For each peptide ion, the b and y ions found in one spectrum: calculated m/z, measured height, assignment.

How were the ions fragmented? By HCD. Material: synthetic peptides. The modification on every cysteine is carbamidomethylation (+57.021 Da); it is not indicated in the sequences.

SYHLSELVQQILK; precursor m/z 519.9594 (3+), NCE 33
147.11 35 y1
251.10 1 b2
260.20 30 y2
294.64 1 b5++
315.20 4 y5++
359.16 6 b6++
364.74 7 y6++
373.28 17 y3
388.16 44 b3
415.71 6 b7++
501.25 32 b4
501.34 24 y4
529.27 3 b9++
588.28 16 b5
593.30 2 b10++
629.40 100 y5
649.84 1 b11++
717.32 76 b6
728.47 50 y6
830.40 75 b7
841.55 5 y7
929.47 12 b8
970.59 1 y8
1057.53 3 b9
1185.59 4 b10

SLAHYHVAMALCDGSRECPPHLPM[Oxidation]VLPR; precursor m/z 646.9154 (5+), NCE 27
175.12 10 y1
201.12 42 b2
272.17 7 y2
355.17 48 b6++
364.71 92 y6++
385.26 3 y3
404.71 64 b7++
409.22 9 b4
421.25 17 y7++
440.23 100 b8++
484.32 9 y4
505.75 27 b9++
541.27 36 b10++
572.28 6 b5
586.83 13 y10++
587.97 44 y15+++
597.81 8 b11++
626.31 17 y16+++
679.65 35 y17+++
686.97 8 b18+++
709.34 60 b6
717.35 40 y18+++
728.41 76 y6
735.34 13 b13++
741.03 49 y19+++
784.71 55 y20+++
797.36 18 b21+++
808.39 73 y21+++
835.05 5 b22+++
841.41 8 y22+++
879.45 8 b8
881.45 7 y15++
1029.95 5 b18++

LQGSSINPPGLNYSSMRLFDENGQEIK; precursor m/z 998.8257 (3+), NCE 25
147.11 2 y1
242.15 33 b2
260.20 4 y2
299.17 12 b3
386.20 8 b4
389.24 1 y3
473.24 8 b5
574.32 2 y5
586.32 12 b6
688.36 2 y6
700.36 31 b7
797.42 3 b8
817.41 10 y7
827.40 3 y14++
908.93 2 y15++
932.43 1 y8
965.95 3 y16++
1051.00 3 y18++
1099.53 15 y19++
1148.06 100 y20++
1192.58 1 y10
1205.08 32 y21++
1211.08 3 b22++
1261.62 5 y22++
1305.14 6 y23++
1348.65 3 y24++
1377.16 9 y25++
1479.73 3 y12

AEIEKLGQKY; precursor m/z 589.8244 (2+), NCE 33
182.08 13 y1
201.09 100 b2
310.18 38 y2
314.17 22 b3
368.72 3 y6++
433.24 5 y7++
438.23 4 y3
443.21 11 b4
489.78 41 y8++
495.26 28 y4
499.29 2 b9++
554.31 16 y9++
571.31 3 b5
608.34 27 y5
684.39 51 b6
736.44 42 y6
741.41 7 b7
865.48 67 y7
869.47 13 b8
978.56 58 y8
997.57 3 b9
1107.60 3 y9

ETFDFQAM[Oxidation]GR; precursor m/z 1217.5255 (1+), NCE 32
175.12 49 y1
232.14 48 y2
493.19 27 b4
640.26 23 b5
725.34 100 y6
768.32 25 b6
839.36 33 b7

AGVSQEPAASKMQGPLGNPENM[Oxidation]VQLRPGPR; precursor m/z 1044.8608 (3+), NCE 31
175.12 10 y1
228.13 18 b3
315.17 14 b4
426.25 22 y4
572.27 14 b6
705.37 9 y12++
790.90 9 y14++
811.39 11 b9
895.97 10 y16++
924.48 22 y17++
988.51 12 y18++
1054.03 20 y19++
1161.59 23 y21++
1281.16 100 y24++
1285.62 10 b13
1345.68 25 y25++
1453.22 10 y27++

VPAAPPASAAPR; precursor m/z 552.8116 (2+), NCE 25
197.13 12 b2
268.17 13 b3
272.17 1 y2
335.19 1 y7++
339.20 47 b4
343.21 1 y3
383.71 76 y8++
419.23 4 y9++
436.26 4 b5
454.75 1 y10++
501.28 1 y5
503.28 76 y11++
572.32 1 y6
604.35 1 b7
669.37 12 y7
766.42 100 y8
833.45 1 b10
837.46 12 y9
908.49 22 y10
1005.55 3 y11

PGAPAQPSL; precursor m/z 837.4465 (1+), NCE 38
132.10 2 y1
155.08 30 b2
219.13 32 y2
226.12 100 b3
316.19 41 y3
323.17 44 b4
394.21 46 b5
444.25 3 y4
522.27 22 b6
612.34 7 y6
619.32 1 b7
683.37 1 y7
706.35 1 b8

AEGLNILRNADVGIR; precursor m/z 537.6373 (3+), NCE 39
175.12 46 y1
201.09 41 b2
258.11 27 b3
288.20 2 y2
345.22 11 y3
371.19 1 b4
444.29 91 y4
450.75 9 y8++
507.30 23 y9++
559.32 9 y5
563.84 17 y10++
620.86 42 y11++
630.36 7 y6
677.40 10 y12++
705.91 100 y13++
711.40 1 b7
744.40 14 y7
770.43 15 y14++
981.55 1 b9

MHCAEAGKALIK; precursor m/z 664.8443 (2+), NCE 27
147.11 29 y1
269.11 100 b2
429.14 19 b3
535.25 19 b10++
591.79 16 b11++
599.32 47 y11++
629.22 13 b5
700.47 12 y7
829.51 12 y8
900.55 33 y9
1060.58 85 y10
1069.49 17 b10
1182.58 16 b11

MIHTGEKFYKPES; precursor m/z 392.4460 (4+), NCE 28
106.05 34 y1
191.60 2 b3++
235.09 5 y2
332.15 100 y3
362.18 3 y9+++
382.19 9 b3
385.69 10 y6++
399.20 4 b7++
412.55 2 b10+++
441.55 41 y11+++
449.74 10 y7++
460.24 41 y4
472.74 2 b8++
479.25 22 y12+++
483.24 4 b4
514.26 5 y8++
542.77 20 y9++
554.27 5 b9++
593.29 38 y10++
618.32 3 b10++
623.30 35 y5
661.82 18 y11++
669.30 3 b6
770.37 18 y6
898.47 3 y7
944.47 1 b8
1084.53 2 y9

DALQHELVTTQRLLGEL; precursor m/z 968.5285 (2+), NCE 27
187.07 15 b2
300.16 33 b3
428.21 12 b4
431.25 4 y4
565.27 42 b5
694.32 69 b6
696.87 12 b12++
700.44 12 y6
753.41 32 b13++
754.93 70 y13++
807.40 57 b7
809.95 100 b14++
818.95 21 y14++
828.49 16 y7
838.46 24 b15++
875.50 17 y15++
902.98 76 b16++
906.47 53 b8
911.02 36 y16++
929.54 31 y8
1007.52 9 b9
1030.59 82 y9
1129.66 46 y10
1242.74 43 y11
1371.78 27 y12
1508.84 6 y13